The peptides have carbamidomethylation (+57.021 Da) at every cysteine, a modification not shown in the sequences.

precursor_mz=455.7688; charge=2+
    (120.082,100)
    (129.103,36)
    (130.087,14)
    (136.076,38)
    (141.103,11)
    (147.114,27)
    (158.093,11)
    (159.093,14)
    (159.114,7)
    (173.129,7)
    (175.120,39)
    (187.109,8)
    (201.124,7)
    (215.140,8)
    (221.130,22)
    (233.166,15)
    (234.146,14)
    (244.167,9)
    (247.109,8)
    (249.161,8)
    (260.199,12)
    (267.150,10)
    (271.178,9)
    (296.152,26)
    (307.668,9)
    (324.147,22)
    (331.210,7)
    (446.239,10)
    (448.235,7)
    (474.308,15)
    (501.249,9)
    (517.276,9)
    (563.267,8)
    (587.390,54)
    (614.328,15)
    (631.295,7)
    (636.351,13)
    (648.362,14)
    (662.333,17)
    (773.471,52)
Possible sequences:
1) HWISVLR (99%)
Modifications: none
Calculated mass: 909.5185 Da
Precursor error: +5.0 ppm
Matched intensity: 33%
Bond coverage: 4 of 6
Neutral mass: 909.523 Da
Order not shown by the fragments: S4-L6
Matched peaks: 158.09 = y1-NH3 | 159.09 = imm(W) | 175.12 = y1 | 271.18 = y2-NH3 | 296.15 = a2 | 324.15 = b2 | 474.31 = y4 | 587.39 = y5 | 773.47 = y6

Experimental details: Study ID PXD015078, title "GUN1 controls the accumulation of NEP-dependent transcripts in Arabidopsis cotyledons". Taxon: Arabidopsis thaliana. Soluble proteins from ground 6 DAS seedlings in HEPES buffer, short SDS-PAGE, in-gel trypsin digestion; nanoLC on a 40 cm C18 column, 60 min gradient, Q Exactive HF DDA (top 30). Sample conditions: strain: Col-0; genotype: wild type; material: seedlings (cotyledons); treatment: lincomycin; time: 6 days after sowing; extract: soluble protein fraction. Peptides were generated by digestion with trypsin.